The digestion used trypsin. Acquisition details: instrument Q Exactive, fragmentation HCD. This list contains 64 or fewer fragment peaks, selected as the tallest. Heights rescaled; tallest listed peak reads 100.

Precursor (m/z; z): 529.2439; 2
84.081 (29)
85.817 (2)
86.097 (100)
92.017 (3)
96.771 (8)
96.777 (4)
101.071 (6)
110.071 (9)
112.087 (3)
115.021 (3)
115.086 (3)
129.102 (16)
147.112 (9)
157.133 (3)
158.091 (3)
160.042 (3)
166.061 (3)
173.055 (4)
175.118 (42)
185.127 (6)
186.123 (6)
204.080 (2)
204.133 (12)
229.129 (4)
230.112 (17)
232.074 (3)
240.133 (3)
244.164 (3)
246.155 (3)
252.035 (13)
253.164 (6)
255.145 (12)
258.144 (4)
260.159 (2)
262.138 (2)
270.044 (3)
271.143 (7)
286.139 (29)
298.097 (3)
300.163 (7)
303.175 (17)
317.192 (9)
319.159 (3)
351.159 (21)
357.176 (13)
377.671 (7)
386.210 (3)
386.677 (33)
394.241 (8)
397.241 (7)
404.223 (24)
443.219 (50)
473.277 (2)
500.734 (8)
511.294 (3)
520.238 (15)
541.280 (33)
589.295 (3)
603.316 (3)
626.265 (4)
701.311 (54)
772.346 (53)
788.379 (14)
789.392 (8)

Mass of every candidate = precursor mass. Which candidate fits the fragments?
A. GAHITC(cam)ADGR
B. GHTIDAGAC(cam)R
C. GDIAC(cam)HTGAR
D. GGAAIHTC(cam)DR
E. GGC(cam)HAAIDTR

Answer C: GDIAC(cam)HTGAR. Ion types: b and y; matched: 2 for A, 2 for B, 15 for C, 2 for D and 2 for E.

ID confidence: 0.99
Marked peaks:
- immonium L/I, 86.097
- immonium H, 110.071
- immonium R-NH3, 112.087
- internal IA-CO, 157.133
- y1-NH3, 158.091
- b2, 173.055
- y1, 175.118
- internal IA, 185.127
- internal AC(cam)-CO, 204.080
- y2-NH3, 229.129
- internal TGA, 230.112
- internal AC(cam), 232.074
- y2, 246.155
- a3, 258.144
- y5-H2O²⁺, 262.138
- y5²⁺, 271.143
- b3, 286.139
- internal C(cam)H, 298.097
- y3, 303.175
- y6²⁺, 351.159
- b4, 357.176
- y7-H2O²⁺, 377.671
- y4-H2O, 386.210
- y7²⁺, 386.677
- y4, 404.223
- y8²⁺, 443.219
- y9²⁺, 500.734
- precursor-H2O²⁺, 520.238
- y5, 541.280
- y6, 701.311
- y7, 772.346